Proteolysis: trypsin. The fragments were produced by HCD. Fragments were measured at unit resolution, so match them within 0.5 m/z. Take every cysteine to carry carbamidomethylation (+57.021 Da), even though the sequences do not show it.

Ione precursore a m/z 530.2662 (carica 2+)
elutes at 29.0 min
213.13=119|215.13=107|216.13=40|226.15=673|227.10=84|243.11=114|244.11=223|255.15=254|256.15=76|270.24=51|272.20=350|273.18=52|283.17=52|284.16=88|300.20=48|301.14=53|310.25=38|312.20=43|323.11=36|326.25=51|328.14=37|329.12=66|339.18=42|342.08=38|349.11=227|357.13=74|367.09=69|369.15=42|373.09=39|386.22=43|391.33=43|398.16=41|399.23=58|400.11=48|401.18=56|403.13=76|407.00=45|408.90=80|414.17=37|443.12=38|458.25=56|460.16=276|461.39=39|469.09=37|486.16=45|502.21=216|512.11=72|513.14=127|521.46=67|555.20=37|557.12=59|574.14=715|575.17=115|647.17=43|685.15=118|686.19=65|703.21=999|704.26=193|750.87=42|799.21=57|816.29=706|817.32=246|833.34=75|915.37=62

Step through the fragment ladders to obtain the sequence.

The neutral mass of the precursor (m/z 530.2662, 2+) is 1058.518 Da.

We read the y series from the C-terminus, starting from water plus a proton (19.018):
y2 272.20: +253.18 = perhaps P + R (order unknown)
y3 403.13: +130.93 = M
y4 460.16: +57.03 = G
y5 574.14: +113.98 = N
y6 703.21: +129.07 = E
y7 816.29: +113.08 = L/I
y8 915.37: +99.08 = V
How far from the last y ion to MH+? 144.16 = perhaps G + S (order unknown)

Beginning at a proton (1.007), read the b ions from the N-terminus:
b? 244.11: +243.10 = perhaps D + K/Q, or E + N, or G + W, or R + S (order unknown)
b? 357.13: +113.02 = L/I
b? 486.16: +129.03 = E

These steps get as far as {144.16}VLENGM{253.18}, leaving the gaps open. L is written for L/I.

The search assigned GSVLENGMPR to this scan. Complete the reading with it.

Gap 144.16 -> GS (144.053)
Gap 253.18 -> PR (253.154)
The peptide's calculated mass is 1058.518 Da.

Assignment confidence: confident
Peak assignments: 226.15 [b3-H2O], 244.11 [b3], 255.15 [y2-NH3], 272.20 [y2], 329.12 [a4], 339.18 [b4-H2O], 357.13 [b4], 403.13 [y3], 408.90 [y7++], 443.12 [y4-NH3], 460.16 [y4], 486.16 [b5], 502.21 [y9++], 574.14 [y5], 575.17 [y5 iso1], 685.15 [y6-H2O], 703.21 [y6], 704.26 [y6 iso1], 816.29 [y7], 817.32 [y7 iso1], 915.37 [y8]